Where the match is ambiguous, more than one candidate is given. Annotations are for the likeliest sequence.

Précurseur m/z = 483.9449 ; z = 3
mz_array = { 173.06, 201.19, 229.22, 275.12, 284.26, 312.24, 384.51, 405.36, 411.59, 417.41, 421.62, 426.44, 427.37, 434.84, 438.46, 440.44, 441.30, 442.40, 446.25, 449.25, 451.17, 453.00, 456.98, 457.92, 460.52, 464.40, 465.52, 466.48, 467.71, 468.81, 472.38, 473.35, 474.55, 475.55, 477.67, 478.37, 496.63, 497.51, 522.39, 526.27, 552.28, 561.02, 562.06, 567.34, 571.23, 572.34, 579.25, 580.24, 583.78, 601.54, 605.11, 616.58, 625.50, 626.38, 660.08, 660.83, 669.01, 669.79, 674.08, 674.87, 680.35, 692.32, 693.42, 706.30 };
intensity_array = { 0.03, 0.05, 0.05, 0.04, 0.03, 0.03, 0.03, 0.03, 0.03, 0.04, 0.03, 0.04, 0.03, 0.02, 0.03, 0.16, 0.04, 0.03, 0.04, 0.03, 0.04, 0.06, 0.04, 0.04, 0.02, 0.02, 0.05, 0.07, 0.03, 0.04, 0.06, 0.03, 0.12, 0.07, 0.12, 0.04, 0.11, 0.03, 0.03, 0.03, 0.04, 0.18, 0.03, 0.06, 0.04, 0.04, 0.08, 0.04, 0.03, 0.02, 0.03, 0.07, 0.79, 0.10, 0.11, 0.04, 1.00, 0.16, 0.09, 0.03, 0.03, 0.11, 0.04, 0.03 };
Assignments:
567.34  y5
440.44  y8(2+) +AQL
561.02  y10(2+) +QI
625.50  y11(2+) +E
669.01  y12(2+) +S
201.19  b2 +IS
477.67  b9(2+)
660.08  y12-H2O(2+)
496.63  y9(2+) or y4
First choice: ISEQIAQLAAHLR, 0.99
Molecular formula: C63H108N20O19
Calculated mass: 1448.8100 Da
Mass error: +2.0 ppm
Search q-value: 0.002
Observed mass: 1448.813 Da
Specificity: one end was not made by the enzyme

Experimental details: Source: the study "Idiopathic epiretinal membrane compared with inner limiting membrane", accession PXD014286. Taxon: Homo sapiens. The study compares the proteome of epiretinal membranes from patients with idiopathic epiretinal membrane against the inner limiting membrane from patients with idiopathic macular hole, using label-free nLC-MS/MS. Recorded for this sample: material: epiretinal membrane; clinical group: idiopathic epiretinal membrane. The proteins had been digested by trypsin. The peptide ions were fragmented by CID; the mass spectrometer was Orbitrap Fusion. Fragment tolerance: 0.5 m/z.